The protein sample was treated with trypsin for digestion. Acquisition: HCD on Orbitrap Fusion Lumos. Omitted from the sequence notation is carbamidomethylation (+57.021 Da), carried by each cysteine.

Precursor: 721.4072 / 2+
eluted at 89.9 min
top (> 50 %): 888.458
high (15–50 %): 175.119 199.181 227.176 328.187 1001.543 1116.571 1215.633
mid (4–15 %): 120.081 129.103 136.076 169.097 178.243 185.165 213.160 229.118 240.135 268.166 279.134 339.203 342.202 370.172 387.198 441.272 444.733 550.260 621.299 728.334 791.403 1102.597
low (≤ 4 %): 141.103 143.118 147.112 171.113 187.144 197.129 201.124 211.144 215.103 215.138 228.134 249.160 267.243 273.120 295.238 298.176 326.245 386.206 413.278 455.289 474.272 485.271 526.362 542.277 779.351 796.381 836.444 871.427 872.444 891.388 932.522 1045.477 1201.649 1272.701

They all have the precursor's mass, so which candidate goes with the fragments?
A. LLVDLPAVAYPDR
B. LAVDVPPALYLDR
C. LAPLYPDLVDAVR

Choice A (LLVDLPAVAYPDR).

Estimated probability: 99%
Fragment assignments:
| m/z | ion |
|---|---|
| 136.076 | imm. Y |
| 141.103 | internal-PA-28 |
| 143.118 | internal-AV-28 |
| 169.097 | internal-PA |
| 171.113 | internal-AV |
| 175.119 | y1 |
| 185.165 | internal-LV-28 |
| 199.181 | a2 |
| 201.124 | internal-DL-28 |
| 211.144 | internal-LP |
| 213.160 | internal-LV |
| 215.103 | internal-VD |
| 227.176 | b2 |
| 229.118 | internal-DL |
| 268.166 | internal-PAV |
| 273.120 | y2-17 |
| 326.245 | b3 |
| 328.187 | internal-LVD |
| 339.203 | internal-PAVA |
| 370.172 | y3-17 |
| 387.198 | y3 |
| 413.278 | a4 |
| 441.272 | b4 |
| 444.733 | y8^2 |
| 550.260 | y4 |
| 621.299 | y5 |
| 791.403 | y7 |
| 871.427 | y8-17 |
| 888.458 | y8 |
| 1001.543 | y9 |
| 1116.571 | y10 |
| 1215.633 | y11 |